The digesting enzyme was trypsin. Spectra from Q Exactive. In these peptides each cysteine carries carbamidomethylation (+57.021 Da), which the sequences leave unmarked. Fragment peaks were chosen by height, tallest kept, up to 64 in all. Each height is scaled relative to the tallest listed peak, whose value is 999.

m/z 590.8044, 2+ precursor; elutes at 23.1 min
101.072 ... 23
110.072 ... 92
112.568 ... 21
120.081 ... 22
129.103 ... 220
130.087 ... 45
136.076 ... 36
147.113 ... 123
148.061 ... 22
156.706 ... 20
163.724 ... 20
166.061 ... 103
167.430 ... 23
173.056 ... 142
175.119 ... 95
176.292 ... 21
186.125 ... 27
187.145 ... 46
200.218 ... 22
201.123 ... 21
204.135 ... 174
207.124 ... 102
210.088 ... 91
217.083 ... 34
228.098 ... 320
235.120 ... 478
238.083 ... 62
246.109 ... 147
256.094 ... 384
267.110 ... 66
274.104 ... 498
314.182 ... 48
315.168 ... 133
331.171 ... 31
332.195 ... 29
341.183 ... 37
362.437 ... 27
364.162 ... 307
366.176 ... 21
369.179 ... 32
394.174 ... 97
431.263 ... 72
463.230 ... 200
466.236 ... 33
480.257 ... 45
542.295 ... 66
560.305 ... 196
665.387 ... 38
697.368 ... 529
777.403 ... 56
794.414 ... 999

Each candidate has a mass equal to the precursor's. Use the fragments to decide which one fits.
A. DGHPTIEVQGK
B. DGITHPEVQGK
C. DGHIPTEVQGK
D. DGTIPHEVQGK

Pick D, DGTIPHEVQGK. b and y ions with a match: 6 for A, 7 for B, 6 for C and 9 for D.

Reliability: 99%
Peak labels:
mz,ion
147.113,y1
204.135,y2
332.195,y3
431.263,y4
560.305,y5
697.368,y6
794.414,y7
173.056,b2
274.104,b3
129.103,y1-18
130.087,y1-17
186.125,y2-18
314.182,y3-18
315.168,y3-17
542.295,y5-18
256.094,b3-18
369.179,b4-18
466.236,b5-18
246.109,a3
207.124,internal PH-28
235.120,internal PH
267.110,internal HE
364.162,internal PHE
366.176,internal HEV
463.230,internal PHEV
101.072,immonium Q
110.072,immonium H